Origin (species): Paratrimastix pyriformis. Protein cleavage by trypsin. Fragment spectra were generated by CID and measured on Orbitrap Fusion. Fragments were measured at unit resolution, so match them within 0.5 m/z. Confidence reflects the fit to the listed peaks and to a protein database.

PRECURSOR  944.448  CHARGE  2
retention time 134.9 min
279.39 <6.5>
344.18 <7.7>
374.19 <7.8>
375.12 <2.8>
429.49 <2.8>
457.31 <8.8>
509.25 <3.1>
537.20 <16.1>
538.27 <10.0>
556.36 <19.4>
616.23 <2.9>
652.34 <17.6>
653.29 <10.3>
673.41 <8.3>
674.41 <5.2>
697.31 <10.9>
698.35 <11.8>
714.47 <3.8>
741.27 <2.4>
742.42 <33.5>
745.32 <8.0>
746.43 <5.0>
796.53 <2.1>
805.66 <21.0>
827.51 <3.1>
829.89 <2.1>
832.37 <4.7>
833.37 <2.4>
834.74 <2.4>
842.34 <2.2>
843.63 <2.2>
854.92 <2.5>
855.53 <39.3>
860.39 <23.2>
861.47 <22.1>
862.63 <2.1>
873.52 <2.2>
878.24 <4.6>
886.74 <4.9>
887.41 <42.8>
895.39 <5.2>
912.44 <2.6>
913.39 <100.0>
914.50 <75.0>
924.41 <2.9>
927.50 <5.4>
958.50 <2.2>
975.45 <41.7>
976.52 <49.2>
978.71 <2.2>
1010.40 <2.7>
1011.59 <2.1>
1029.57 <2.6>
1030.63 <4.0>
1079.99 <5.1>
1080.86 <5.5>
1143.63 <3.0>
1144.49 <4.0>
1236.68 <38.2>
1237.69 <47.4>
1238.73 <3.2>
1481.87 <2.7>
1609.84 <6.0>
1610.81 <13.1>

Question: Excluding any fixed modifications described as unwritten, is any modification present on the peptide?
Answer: Yes (a TMT 6/10/11-plex tag on the N-terminus).

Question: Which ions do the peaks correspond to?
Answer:
* 652.34 = y5
* 975.45 = y8
* 1143.63 = y10
* 616.23 = b4
* 745.32 = b5
* 842.34 = b6
* 913.39 = b7
* 1010.40 = b8
* 1236.68 = b10
* 1609.84 = b13
* 537.20 = y4-H2O
* 860.39 = y7-H2O
* 895.39 = b7-H2O
* 914.50 = b7 iso1
* 1011.59 = b8 iso1

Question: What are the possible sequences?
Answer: (tmt)-VGDDEPAPPEPFEYP
Confidence in the match: confident

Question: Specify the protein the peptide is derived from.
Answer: 26S proteasome non-ATPase regulatory subunit 1 B (PAPYR_5633, A0ABQ8UL47), residues 905 to 919.

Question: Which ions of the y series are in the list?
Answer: y5, y8 and y10.

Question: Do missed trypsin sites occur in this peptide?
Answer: None were missed.

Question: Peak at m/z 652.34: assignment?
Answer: m/z 652.34 corresponds to y5, i.e. the last 5 residues (PFEYP), charge 1+.